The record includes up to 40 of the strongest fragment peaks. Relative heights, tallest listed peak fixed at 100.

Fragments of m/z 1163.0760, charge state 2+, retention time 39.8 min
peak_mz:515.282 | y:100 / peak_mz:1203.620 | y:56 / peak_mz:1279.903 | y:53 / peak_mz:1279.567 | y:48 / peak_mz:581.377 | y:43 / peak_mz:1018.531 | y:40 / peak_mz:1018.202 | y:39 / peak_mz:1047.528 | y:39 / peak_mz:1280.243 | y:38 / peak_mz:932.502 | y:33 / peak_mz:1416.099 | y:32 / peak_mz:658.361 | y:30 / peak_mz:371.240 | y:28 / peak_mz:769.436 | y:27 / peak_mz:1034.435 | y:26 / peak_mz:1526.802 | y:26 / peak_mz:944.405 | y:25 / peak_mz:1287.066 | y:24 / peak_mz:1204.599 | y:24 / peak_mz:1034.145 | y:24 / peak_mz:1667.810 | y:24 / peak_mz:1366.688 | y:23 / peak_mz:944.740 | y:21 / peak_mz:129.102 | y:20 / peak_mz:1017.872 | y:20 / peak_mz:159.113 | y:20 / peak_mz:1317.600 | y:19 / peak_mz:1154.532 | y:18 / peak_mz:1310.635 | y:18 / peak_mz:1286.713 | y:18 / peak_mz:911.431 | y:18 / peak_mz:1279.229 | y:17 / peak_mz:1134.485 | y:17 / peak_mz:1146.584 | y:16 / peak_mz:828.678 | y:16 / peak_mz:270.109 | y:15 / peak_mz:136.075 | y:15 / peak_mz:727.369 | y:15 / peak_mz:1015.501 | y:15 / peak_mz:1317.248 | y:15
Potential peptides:
* MKDLGLPEMPEFPLPDPPSSK - uncertain
Fragment assignments:
peak_mz:515.282 | y:100 | id:y5 / peak_mz:1203.620 | y:56 | id:none / peak_mz:1279.903 | y:53 | id:none / peak_mz:1279.567 | y:48 | id:none / peak_mz:581.377 | y:43 | id:none / peak_mz:1018.531 | y:40 | id:none / peak_mz:1018.202 | y:39 | id:none / peak_mz:1047.528 | y:39 | id:none / peak_mz:1280.243 | y:38 | id:none / peak_mz:932.502 | y:33 | id:none / peak_mz:1416.099 | y:32 | id:none / peak_mz:658.361 | y:30 | id:b6 / peak_mz:371.240 | y:28 | id:none / peak_mz:769.436 | y:27 | id:none / peak_mz:1034.435 | y:26 | id:none / peak_mz:1526.802 | y:26 | id:none / peak_mz:944.405 | y:25 | id:none / peak_mz:1287.066 | y:24 | id:none / peak_mz:1204.599 | y:24 | id:none / peak_mz:1034.145 | y:24 | id:none / peak_mz:1667.810 | y:24 | id:y15 / peak_mz:1366.688 | y:23 | id:none / peak_mz:944.740 | y:21 | id:none / peak_mz:129.102 | y:20 | id:y1-18 / peak_mz:1017.872 | y:20 | id:none / peak_mz:159.113 | y:20 | id:none / peak_mz:1317.600 | y:19 | id:none / peak_mz:1154.532 | y:18 | id:none / peak_mz:1310.635 | y:18 | id:none / peak_mz:1286.713 | y:18 | id:none / peak_mz:911.431 | y:18 | id:none / peak_mz:1279.229 | y:17 | id:none / peak_mz:1134.485 | y:17 | id:none / peak_mz:1146.584 | y:16 | id:none / peak_mz:828.678 | y:16 | id:none / peak_mz:270.109 | y:15 | id:none / peak_mz:136.075 | y:15 | id:none / peak_mz:727.369 | y:15 | id:y7 / peak_mz:1015.501 | y:15 | id:b9 / peak_mz:1317.248 | y:15 | id:none

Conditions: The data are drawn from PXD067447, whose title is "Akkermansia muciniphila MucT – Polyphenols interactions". Biological source: Akkermansia muciniphila ATCC BAA-835. The peptides result from digestion with trypsin. Fragmentation: HCD; instrument: Orbitrap Exploris 480.